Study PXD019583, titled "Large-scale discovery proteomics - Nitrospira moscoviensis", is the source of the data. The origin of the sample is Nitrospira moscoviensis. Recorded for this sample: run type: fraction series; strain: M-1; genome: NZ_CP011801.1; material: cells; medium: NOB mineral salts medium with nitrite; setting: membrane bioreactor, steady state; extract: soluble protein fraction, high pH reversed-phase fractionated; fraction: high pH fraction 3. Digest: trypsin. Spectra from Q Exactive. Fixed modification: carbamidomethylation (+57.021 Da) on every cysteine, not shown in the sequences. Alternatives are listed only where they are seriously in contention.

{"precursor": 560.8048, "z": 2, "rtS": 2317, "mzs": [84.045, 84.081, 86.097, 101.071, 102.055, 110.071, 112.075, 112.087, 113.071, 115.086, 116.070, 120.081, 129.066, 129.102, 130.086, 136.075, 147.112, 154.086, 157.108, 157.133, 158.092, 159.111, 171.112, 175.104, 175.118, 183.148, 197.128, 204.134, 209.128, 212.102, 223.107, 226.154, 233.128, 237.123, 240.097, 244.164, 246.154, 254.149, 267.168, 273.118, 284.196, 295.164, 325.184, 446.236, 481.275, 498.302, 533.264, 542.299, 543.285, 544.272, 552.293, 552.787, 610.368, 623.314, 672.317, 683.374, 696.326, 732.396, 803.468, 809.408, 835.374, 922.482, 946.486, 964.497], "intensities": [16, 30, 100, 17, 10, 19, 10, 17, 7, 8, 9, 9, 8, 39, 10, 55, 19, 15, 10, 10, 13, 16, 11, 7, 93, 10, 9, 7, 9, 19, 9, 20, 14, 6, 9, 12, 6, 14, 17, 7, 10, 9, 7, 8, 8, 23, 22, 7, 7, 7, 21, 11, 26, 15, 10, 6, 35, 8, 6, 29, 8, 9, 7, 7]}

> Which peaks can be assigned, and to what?
175.12 = y1 +R, 623.31 = y5, 964.50 = y8 +LLD, 498.30 = b4, 732.40 = b6 +AY, 946.49 = b8 +VD, 157.11 = y1-H2O, 158.09 = y1-NH3, 273.12 = y2-NH3, 481.28 = b4-NH3, 552.29 = parent-NH3²⁺, 86.10 = imm. L/I, 112.09 = imm. R-NH3, 136.08 = imm. Y

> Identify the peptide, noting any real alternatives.
RLLDAYVDR
Confidence in the match: 0.95

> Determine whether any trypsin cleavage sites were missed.
Yes, 1: after R1.

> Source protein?
CopG family transcriptional regulator (NITMOv2_3938, A0A0K2GH82), residues 66 to 74.

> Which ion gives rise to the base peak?
What appears at m/z 86.097 is imm. L/I, namely the immonium ion of leucine or isoleucine.